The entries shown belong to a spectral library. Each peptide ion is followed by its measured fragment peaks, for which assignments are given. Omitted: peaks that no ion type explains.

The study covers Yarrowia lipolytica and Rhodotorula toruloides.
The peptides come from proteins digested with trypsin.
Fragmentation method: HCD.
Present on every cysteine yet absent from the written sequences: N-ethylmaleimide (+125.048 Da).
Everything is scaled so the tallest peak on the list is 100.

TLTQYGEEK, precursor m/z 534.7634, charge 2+
129.101(5.5) y1-H2O
187.143(83.5) a2
215.137(23.9) b2
276.155(5.8) y2
427.700(8.1) y7²⁺
525.758(34.1) precursor-H2O²⁺
625.282(19.0) y5
753.340(14.8) y6
854.387(100.0) y7
P(correct): 99%

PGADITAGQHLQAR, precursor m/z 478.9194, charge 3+
110.070(12.7) Imm-H
127.086(7.8) a2
129.065(2.6) int(GA)
155.080(22.6) b2
175.118(7.0) y1
226.118(11.2) b3
244.092(14.0) int(GAD)
246.155(7.3) y2
312.682(21.0) y5²⁺
330.166(2.8) int(DIT)
341.145(26.9) b4
357.179(4.3) int(GADI)
368.198(3.0) y6-NH3²⁺
374.214(21.1) y3
405.222(13.1) y7²⁺
426.234(4.7) a5
432.227(2.5) y8-NH3²⁺
440.740(22.8) y8²⁺
454.229(7.9) b5
472.916(6.4) precursor-H2O³⁺
473.244(12.0) precursor-NH3³⁺
474.730(9.4) b10²⁺
482.259(2.9) y9-H2O²⁺
482.750(3.9) y9-NH3²⁺
487.298(35.6) y4
491.264(50.1) y9²⁺
531.271(2.5) b11²⁺
537.266(6.1) b6-H2O
538.803(3.1) y10-H2O²⁺
547.806(28.7) y10²⁺
555.276(4.4) b6
596.312(2.4) y11-H2O²⁺
596.804(2.8) y11-NH3²⁺
605.320(25.3) y11²⁺
624.357(38.4) y5
626.313(2.9) b7
640.839(32.4) y12²⁺
660.343(7.0) y13-H2O²⁺
660.836(6.2) y13-NH3²⁺
669.349(100.0) y13²⁺
752.415(9.0) y6
792.410(4.5) y7-NH3
809.436(42.3) y7
811.393(7.8) b9
863.452(2.5) y8-NH3
880.473(34.8) y8
964.489(6.1) y9-NH3
981.520(45.9) y9
1094.604(2.6) y10
P(correct): 99%

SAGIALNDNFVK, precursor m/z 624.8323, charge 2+
120.081(1.4) Imm-F
129.102(1.0) y1-H2O
130.086(1.5) y1-NH3
131.081(14.2) a2
143.118(19.2) int(GI-CO)
147.113(5.6) y1
157.133(2.7) int(IA-CO)
159.076(9.6) b2
171.113(3.4) int(GI)
185.128(2.6) int(IA)
216.098(32.7) b3
242.149(3.9) int(AGI)
246.181(3.6) y2
301.187(23.4) a4
311.173(2.5) b4-H2O
313.185(1.1) int(AGIA)
329.182(8.9) b4
361.188(1.2) int(NFV)
372.225(3.7) a5
377.147(1.1) int(DNF)
382.209(4.7) b5-H2O
393.250(2.8) y3
400.220(5.2) b5
460.744(2.4) y8²⁺
491.187(3.2) int(NDNF)
495.292(1.4) b6-H2O
507.294(5.8) y4
517.284(1.8) y9²⁺
536.797(1.1) y10-H2O²⁺
615.823(1.7) precursor-H2O²⁺
622.321(5.7) y5
719.335(1.4) y6-NH3
736.363(27.3) y6
849.447(37.1) y7
920.483(100.0) y8
1033.571(3.9) y9
1090.587(20.4) y10
P(correct): 99%